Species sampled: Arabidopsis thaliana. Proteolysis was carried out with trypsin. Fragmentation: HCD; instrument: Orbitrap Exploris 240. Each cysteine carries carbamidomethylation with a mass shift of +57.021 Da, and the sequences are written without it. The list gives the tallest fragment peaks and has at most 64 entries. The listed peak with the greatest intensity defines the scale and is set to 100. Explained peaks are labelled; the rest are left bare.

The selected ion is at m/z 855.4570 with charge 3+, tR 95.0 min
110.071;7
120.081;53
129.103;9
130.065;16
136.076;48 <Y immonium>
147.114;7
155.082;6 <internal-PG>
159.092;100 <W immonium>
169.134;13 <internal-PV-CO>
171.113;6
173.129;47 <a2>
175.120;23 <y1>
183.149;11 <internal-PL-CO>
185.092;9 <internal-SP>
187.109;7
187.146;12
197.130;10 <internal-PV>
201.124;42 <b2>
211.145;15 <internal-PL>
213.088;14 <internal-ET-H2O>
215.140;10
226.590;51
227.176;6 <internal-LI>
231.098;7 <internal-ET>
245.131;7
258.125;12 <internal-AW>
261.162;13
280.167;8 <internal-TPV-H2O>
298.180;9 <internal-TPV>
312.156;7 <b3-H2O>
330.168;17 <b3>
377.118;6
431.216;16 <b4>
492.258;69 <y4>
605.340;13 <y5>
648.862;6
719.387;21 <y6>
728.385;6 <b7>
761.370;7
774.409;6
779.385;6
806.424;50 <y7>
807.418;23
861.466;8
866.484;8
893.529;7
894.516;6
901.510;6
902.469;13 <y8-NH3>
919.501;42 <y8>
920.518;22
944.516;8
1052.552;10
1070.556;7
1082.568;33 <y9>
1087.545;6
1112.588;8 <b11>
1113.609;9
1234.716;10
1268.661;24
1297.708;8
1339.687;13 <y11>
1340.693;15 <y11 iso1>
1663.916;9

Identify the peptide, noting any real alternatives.
SLETPVTSSPLIAWYLSNLPGYR - 0.99

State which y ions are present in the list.
y1, y4, y5, y6, y7, y8, y9 and y11.